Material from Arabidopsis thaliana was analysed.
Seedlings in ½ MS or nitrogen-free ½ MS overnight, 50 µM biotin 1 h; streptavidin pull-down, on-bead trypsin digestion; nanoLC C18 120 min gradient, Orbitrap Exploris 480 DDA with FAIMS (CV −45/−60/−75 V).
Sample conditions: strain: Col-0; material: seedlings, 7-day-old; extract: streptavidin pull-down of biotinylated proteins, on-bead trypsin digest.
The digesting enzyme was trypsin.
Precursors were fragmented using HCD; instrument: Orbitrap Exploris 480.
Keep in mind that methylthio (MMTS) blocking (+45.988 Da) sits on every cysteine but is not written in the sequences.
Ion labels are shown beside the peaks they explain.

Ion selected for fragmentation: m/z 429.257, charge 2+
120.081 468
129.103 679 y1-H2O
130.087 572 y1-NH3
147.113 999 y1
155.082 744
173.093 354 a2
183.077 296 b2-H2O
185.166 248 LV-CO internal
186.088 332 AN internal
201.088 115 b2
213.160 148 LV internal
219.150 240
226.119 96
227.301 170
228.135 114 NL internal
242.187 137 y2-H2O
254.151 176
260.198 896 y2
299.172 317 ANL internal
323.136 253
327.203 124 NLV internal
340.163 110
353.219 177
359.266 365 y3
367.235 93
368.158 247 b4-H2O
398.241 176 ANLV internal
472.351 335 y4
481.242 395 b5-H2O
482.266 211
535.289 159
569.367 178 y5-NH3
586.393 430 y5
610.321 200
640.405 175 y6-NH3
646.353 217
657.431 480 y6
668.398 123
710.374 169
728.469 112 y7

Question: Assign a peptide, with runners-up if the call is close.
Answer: EAANLVLK
Probability: 0.99

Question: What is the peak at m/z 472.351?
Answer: At m/z 472.351: y4, corresponding to the last 4 residues (LVLK), charge 1+.